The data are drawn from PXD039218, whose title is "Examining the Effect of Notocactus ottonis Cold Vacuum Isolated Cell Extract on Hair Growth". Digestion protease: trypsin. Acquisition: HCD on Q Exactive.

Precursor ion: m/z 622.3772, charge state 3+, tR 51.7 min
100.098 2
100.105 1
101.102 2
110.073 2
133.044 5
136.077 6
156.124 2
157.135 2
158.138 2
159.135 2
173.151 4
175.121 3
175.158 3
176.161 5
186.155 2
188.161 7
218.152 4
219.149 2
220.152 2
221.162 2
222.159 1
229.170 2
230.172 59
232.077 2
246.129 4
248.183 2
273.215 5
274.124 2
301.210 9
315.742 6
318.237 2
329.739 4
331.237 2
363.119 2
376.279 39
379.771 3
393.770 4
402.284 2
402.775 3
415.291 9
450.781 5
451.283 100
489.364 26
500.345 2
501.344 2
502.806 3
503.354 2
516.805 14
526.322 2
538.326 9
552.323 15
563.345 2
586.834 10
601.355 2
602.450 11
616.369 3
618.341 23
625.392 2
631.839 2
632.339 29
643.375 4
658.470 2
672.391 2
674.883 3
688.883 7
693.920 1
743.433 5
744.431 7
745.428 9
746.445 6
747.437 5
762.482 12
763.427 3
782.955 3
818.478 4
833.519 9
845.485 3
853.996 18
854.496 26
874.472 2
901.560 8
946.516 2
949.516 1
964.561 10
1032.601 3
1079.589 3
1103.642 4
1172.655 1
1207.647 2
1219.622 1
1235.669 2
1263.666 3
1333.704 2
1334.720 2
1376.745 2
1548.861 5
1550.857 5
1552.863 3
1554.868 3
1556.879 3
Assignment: (tmt)-AK(tmt)QDMAC(cam)LLK(tmt) (99%)
Molecular formula: C73[13C]12H148N17[15N]3O21S2 | Calculated monoisotopic mass: 1864.0883 Da | Precursor mass error: +11.5 ppm | Share of listed intensity explained: 61% | Bond coverage: 9 of 9 | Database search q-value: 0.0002
Assignments:
376.279  y1 +K(tmt)
489.364  y2 +L
602.450  y3 +L
762.482  y4 +C(cam)
833.519  y5 +A
964.561  y6 +M
1079.589  y7 +D
1207.647  y8 +Q
782.955  y9++ +K(tmt)
301.210  b1 +(tmt)-A
658.470  b2 +K(tmt)
329.739  b2++
393.770  b3++ +Q
901.560  b4 +D
451.283  b4++
1032.601  b5 +M
516.805  b5++
1103.642  b6 +A
552.323  b6++
1263.666  b7 +C(cam)
632.339  b7++
1376.745  b8 +L
688.883  b8++
745.428  b9++ +L
273.215  a1
1235.669  a7
616.369  prec-H2O+++
232.077  internal-AC(cam)
246.129  internal-C(cam)L-CO
274.124  internal-C(cam)L
363.119  internal-MAC(cam)
601.355  internal-K(tmt)QD
133.044  immonium C(cam)
230.172  cleaved tag